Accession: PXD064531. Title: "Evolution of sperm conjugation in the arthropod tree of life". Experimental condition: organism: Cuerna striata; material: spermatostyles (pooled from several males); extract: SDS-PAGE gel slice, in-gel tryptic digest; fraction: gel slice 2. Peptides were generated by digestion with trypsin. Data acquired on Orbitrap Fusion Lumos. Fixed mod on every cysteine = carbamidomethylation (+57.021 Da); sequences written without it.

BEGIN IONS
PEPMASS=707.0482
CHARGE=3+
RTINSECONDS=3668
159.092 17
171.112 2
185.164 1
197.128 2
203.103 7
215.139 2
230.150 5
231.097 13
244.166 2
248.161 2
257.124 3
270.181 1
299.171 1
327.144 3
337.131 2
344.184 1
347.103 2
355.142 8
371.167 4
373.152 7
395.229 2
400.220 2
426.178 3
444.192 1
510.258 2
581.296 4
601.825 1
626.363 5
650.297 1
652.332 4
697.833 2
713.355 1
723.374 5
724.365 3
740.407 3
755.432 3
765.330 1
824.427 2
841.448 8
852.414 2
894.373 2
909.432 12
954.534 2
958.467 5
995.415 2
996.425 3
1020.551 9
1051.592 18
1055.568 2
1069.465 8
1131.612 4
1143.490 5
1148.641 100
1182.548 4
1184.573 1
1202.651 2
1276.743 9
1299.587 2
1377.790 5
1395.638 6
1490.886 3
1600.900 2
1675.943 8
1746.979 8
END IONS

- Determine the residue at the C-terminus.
  Lysine, K.

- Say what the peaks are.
  y5 626.363, y6 740.407, y7 841.448, y8 954.534, y9 1051.592, y10 1148.641, y11 1276.743, y12 1377.790, y13 1490.886, y15 1675.943, y16 1746.979, b3 373.152, b4 444.192, y6-NH3 723.374, y7-NH3 824.427, y10-NH3 1131.612, y14-H2O 1600.900, b3-H2O 355.142, b4-H2O 426.178, internal LT-H2O 197.128, internal LT 215.139, internal TK 230.150, internal AGQ 257.124, internal GQL 299.171, internal GQLT 400.220, Imm-W 159.092

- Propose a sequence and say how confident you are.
  EGWAGQLTKPPITNPRPEK
ID confidence: 99%

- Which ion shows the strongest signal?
  The peak at m/z 1148.641 belongs to y10, i.e. the last 10 residues (PPITNPRPEK), charge 1+.